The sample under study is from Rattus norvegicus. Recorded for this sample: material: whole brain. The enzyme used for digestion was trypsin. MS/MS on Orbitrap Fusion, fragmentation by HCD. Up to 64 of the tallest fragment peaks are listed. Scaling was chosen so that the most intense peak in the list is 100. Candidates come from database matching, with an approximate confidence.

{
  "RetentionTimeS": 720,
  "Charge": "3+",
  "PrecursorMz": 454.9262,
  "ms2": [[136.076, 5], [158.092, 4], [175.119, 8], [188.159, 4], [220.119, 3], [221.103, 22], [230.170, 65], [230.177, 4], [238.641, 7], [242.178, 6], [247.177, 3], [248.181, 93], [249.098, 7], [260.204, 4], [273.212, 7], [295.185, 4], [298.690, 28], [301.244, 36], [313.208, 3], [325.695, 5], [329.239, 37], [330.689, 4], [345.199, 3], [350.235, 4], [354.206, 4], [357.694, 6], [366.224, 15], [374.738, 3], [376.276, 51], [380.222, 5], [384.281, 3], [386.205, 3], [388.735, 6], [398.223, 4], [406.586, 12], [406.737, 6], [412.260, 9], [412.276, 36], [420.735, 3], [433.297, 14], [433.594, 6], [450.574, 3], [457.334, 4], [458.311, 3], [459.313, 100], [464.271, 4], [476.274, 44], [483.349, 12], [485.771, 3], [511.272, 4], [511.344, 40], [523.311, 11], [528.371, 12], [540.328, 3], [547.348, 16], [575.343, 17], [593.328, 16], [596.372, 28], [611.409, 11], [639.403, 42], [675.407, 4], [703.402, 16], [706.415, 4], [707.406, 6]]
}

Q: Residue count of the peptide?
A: It has 7 residues.

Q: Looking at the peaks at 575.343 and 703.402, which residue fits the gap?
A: Here the gap is 128.059, a match for glutamine (Q) with its residue mass of 128.059.

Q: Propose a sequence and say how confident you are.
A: [TMT6plex]-VM[Oxidation]VQHM[Oxidation]K[TMT6plex]
Chance of being right: 0.99
Could also be: -

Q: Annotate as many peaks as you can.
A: y2-CH4SO = 459.31; cleaved tag = 230.17; y1 = 376.28; b2 = 476.27; b4-CH4SO = 639.40; b3-CH4SO = 511.34; b1 = 329.24; a1 = 301.24; b2-CH4SO = 412.28; y3-CH4SO = 596.37; y3-CH4SO^2 = 298.69; b3 = 575.34; a3 = 547.35; b4 = 703.40; y2 = 523.31; prec-CH4SO^3 = 433.59; a4 = 675.41; y3^2 = 330.69; y4-NH3^2 = 386.21; b5^2 = 420.74

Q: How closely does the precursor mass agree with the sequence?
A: Calculated m/z 454.9261 implies an error of +0.2 ppm.

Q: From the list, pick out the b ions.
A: b1, b2, b3, b4 and b5.

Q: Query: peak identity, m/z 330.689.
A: The signal at m/z 330.689 is annotated y3^2: the last 3 residues (HMK), charge 2+.